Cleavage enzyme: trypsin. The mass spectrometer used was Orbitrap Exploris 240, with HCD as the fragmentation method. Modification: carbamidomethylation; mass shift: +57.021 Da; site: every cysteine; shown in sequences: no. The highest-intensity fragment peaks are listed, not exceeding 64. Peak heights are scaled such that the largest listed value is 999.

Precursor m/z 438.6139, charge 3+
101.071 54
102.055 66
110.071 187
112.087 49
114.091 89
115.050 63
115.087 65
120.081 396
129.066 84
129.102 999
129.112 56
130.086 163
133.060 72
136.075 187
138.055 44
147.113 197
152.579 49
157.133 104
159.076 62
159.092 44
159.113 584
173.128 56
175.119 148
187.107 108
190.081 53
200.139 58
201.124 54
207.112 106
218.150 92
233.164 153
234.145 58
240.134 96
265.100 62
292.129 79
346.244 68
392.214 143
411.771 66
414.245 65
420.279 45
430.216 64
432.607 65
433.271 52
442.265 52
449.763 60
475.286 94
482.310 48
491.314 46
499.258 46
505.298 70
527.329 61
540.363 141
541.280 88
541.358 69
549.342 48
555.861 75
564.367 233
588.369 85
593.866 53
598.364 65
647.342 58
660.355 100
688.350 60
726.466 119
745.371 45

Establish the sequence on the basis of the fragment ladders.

For precursor m/z 438.6139 and charge 3+: neutral mass 1312.820 Da.

Starting from water plus a proton (19.018), the y series reads from the C-terminus:
y1 147.113: +128.095 = K
y2 218.150: +71.037 = A
y3 346.244: +128.094 = K
y4 475.286: +129.042 = E
y5 588.369: +113.083 = L/I
Mass difference, last y ion to MH+: 725.46 = a gap, not read here

b-ion series, N-terminus onward, starting at 1.007 (a proton):
b2 187.107: +186.100 = a gap, perhaps S + V
b4 414.245: +227.138 = a gap, perhaps A + R, or L/I + N, or Q + V
b5 527.329: +113.084 = L/I
b6 598.364: +71.035 = A
b7 726.466: +128.102 = K

Result: [186.100 Da][227.138 Da]LAKLEKAK, incomplete where a mass is shown. Any L could be I.

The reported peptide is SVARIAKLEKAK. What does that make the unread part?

186.100 Da is SV, whose residues add up to 186.100.
227.138 Da is AR, whose residues add up to 227.138.
The peptide's calculated mass is 1312.819 Da.

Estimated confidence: 0.99
Explained peaks:
ion	m/z
y1-H2O	129.102
a2	159.113
y10++	564.367
y1	147.113
y1-NH3	130.086
b7	726.466
b2	187.107
b3-H2O	240.134
y4	475.286
y2	218.150
y5	588.369
y3	346.244
imm E	102.055
b4	414.245
b6	598.364
prec-H2O+++	432.607
b5	527.329
y2-H2O	200.139
imm R	129.112
y2-NH3	201.124
AKLE internal	442.265
imm R-NH3	112.087
b8++	420.279